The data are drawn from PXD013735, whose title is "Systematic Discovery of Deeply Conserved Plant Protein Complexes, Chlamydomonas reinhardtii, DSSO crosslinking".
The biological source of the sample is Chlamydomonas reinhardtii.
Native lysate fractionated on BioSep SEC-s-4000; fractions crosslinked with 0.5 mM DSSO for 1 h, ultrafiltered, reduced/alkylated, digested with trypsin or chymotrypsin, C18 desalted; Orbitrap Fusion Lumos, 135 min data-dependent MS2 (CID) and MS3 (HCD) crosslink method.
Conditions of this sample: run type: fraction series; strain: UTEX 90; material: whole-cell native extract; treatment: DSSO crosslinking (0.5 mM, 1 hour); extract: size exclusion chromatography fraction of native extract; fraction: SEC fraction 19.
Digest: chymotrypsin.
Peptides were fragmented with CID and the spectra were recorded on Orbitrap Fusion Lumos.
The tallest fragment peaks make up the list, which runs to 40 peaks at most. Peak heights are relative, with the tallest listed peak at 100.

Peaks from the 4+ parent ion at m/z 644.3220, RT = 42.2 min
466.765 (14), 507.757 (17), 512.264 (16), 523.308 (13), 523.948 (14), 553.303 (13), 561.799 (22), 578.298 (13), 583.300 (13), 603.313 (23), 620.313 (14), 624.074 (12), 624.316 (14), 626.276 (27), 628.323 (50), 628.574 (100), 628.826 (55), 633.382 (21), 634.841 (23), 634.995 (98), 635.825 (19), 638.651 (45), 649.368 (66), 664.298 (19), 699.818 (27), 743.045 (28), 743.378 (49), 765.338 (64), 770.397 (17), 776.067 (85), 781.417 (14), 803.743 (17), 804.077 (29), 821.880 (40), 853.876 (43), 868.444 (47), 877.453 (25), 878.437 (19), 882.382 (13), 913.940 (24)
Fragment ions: 628.574 precursor-CH4SO++++ M+1 | 776.067 y21+++ | 765.338 y13++ | 628.826 precursor-CH4SO++++ M+2 | 628.323 precursor-CH4SO++++ | 743.378 y20+++ M+1 | 821.880 y14++ | 743.045 y20+++ | 699.818 y12++ | 913.940 y16++ | 664.298 y11++ | 466.765 b9++ | 523.308 b10++
Peptide: TM[+15.9949]VSGKKALIMAGLEKERC[+57.0215]SEGY (0.90)
Chemical formula: C108H184N30O36S3; Precursor mass error: -2.4 ppm; Share of listed intensity explained: 45%; Backbone bonds with an ion: 7 of 22; Precursor neutral mass: 2573.259 Da; Residues the ladder does not order: T1-M2, S4-K7, A8-L9, G13-Y23